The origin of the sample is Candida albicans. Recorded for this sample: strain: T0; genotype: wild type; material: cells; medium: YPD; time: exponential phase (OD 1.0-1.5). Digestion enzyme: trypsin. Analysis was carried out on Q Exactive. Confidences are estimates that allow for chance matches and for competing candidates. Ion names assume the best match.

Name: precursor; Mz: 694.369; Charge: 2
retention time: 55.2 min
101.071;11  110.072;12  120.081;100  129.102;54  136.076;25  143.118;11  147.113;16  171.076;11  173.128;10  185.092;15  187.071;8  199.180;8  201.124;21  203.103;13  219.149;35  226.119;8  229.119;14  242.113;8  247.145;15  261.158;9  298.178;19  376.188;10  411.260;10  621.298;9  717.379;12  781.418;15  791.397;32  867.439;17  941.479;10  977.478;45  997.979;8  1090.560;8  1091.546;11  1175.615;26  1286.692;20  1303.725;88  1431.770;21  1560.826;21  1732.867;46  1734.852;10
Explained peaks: {"y3 +SNR": 376.188, "y6 +STG": 621.298, "y8 +AV": 791.397, "y9 +W": 977.478, "y10 +L": 1090.560, "b2 +SP": 185.092, "b3 +L": 298.178, "b4 +L": 411.260}
Best match: SPLLWAVSTGSNR
Confidence in the match: 99%
Other contenders: n/a
Calculated mass: 1386.7256 Da; Explained intensity: 18%; Bond coverage: 6 of 12; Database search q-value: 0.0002; Species: Candida albicans; Measured neutral mass: 1386.723 Da; Order not shown by the fragments: S1-P2, A6-V7, S8-G10, S11-R13